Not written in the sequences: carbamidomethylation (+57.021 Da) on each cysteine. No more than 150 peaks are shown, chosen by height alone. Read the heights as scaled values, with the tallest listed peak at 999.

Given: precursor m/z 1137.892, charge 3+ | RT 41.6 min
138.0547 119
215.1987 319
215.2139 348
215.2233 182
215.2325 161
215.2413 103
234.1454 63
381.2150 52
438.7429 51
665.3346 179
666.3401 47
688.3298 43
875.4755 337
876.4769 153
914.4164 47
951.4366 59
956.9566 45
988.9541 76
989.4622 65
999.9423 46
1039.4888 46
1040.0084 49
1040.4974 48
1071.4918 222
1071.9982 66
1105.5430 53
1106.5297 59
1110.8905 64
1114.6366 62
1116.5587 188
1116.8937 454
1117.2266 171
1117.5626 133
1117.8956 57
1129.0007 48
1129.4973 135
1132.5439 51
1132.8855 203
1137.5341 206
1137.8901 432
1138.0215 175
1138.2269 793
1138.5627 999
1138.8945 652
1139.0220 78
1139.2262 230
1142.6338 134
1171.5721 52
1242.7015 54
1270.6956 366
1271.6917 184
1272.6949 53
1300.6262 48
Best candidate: ERGPPQPLPAVQPSGPINM[+15.9949]EETRPEGSYFSK
ID confidence: 0.90
Mods: oxidation on M19
Molecular formula: C149H231N41O49S
Monoisotopic mass: 3410.6565 Da
Explained intensity: 66%
Cleavages seen: 10 of 30
Protein's organism: Homo sapiens
Marked peaks: 234.1454 y_2, 381.2150 y_3, 665.3346 b_6, 666.3401 b_6 isotope, 688.3298 y_6, 875.4755 b_8, 876.4769 b_8 isotope, 914.4164 y_8, 1071.4918 y_19(2+), 1071.9982 y_19(2+) isotope, 1114.6366 a_11, 1116.5587 p-CH4SO(3+), 1116.8937 p-CH4SO(3+) isotope, 1117.2266 p-CH4SO(3+) 2nd isotope, 1117.5626 p-CH4SO(3+) 3rd isotope, 1137.8901 p(3+), 1138.2269 p(3+) isotope, 1138.5627 p(3+) 2nd isotope, 1138.8945 p(3+) 3rd isotope, 1142.6338 b_11, 1171.5721 y_10, 1242.7015 a_12, 1270.6956 b_12, 1271.6917 b_12 isotope, 1272.6949 b_12 2nd isotope, 1300.6262 y_11

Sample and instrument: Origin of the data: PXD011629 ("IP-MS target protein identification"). Experimental condition: material: SDS-PAGE gel band of immunoprecipitate; treatment: immunoprecipitation with monoclonal antibody; extract: antibody pull-down, in-gel digest. The peptides result from digestion with trypsin. The method of fragmentation was HCD.